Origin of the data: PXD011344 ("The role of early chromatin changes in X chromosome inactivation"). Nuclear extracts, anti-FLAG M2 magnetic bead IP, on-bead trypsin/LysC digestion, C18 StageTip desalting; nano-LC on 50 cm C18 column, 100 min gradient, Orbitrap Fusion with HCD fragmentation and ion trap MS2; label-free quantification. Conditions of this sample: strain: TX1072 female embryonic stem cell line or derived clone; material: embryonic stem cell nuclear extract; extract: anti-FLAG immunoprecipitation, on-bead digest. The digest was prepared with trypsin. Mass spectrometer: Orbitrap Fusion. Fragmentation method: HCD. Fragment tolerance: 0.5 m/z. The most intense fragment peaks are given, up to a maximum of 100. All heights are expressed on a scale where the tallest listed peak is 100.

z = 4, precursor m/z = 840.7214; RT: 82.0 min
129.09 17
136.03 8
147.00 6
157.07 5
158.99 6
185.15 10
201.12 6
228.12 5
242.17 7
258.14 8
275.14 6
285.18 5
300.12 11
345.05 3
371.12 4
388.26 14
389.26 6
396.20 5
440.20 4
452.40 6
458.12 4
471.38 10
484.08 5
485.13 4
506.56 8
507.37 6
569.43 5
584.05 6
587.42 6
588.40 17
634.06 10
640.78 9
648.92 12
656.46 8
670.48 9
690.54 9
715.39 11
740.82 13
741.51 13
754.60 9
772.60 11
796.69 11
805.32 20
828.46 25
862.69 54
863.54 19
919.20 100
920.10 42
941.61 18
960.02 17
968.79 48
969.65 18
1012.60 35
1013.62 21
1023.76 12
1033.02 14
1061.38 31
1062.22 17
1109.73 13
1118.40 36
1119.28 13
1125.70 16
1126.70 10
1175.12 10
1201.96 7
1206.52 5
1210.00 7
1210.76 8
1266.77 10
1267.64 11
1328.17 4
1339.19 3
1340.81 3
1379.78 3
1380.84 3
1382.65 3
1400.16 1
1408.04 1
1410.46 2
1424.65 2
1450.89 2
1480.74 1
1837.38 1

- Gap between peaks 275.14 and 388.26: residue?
  Delta = 113.12; match: leucine or isoleucine (L/I) (residue mass 113.08).

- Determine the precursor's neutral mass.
  It comes to 3358.856 Da, via (m/z − 1.00728) × 4.

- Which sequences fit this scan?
  LKETDQILAINGQVLDQTITHQQAISILQK
Probability correct: 99%
Alternatives: none

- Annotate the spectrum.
  - y16++, 919.20
- y15++, 862.69
- y17++, 968.79
- y20++, 1118.40
- b9+, 1012.60
- y19++, 1061.38
- b7+, 828.46
- b9+ isotope, 1013.62
- y14++, 805.32
- b8+, 941.61
- y1-H2O+, 129.09
- y17-NH3++ or y17-H2O++, 960.02
- y5+, 588.40
- b10+, 1125.70
- y3+, 388.26
- y18++, 1033.02
- b12++, 648.92
- y7+, 772.60
- b6+, 715.39
- y21++, 1175.12
- b8++, 471.38
- y11+, 1266.77
- y11++, 634.06
- b10+ isotope, 1126.70
- y12++, 690.54
- y7-H2O+, 754.60
- y2-NH3+, 258.14
- b2+, 242.17
- y2+, 275.14
- b5+, 587.42
- y1+, 147.00
- y12+ isotope, 1380.84
- y12+, 1379.78